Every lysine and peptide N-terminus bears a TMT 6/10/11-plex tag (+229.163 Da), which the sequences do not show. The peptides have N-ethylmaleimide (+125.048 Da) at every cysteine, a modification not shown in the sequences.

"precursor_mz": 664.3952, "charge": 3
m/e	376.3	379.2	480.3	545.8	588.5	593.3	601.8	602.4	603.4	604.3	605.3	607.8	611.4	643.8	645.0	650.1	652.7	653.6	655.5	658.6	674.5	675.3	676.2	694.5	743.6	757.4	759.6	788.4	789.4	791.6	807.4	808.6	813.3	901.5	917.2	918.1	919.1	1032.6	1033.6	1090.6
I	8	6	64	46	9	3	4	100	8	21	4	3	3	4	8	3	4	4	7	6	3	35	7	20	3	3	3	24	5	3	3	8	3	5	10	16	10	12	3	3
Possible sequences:
  KAVSDMLIACK [high, 99%]
PTMs: only the fixed ones; Precursor mass error: +3.7 ppm; Share of listed intensity explained: 77%; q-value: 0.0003; Measured neutral mass: 1990.164 Da
Annotation: y1 376.3, y2 604.3, y3 675.3, y4 788.4, y5 901.5, y6 1032.6, b3 757.4, b3²⁺ 379.2, b5²⁺ 480.3, b6 1090.6, b6²⁺ 545.8, b7²⁺ 602.4, b9²⁺ 694.5, b10²⁺ 808.6, b7-H2O²⁺ 593.3, y2 13C 605.3, y3 13C 676.2, y4 13C 789.4, y6 13C 1033.6

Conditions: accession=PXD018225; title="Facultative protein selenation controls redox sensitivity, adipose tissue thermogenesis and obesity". organism=Mus musculus. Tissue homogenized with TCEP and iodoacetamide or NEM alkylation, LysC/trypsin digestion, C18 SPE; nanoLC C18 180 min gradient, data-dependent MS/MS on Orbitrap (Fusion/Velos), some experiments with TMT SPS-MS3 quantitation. Cleavage enzyme: trypsin. Spectra were acquired by CID fragmentation; the instrument was LTQ Orbitrap Velos. The fragment scans are low resolution (about ±0.5 m/z).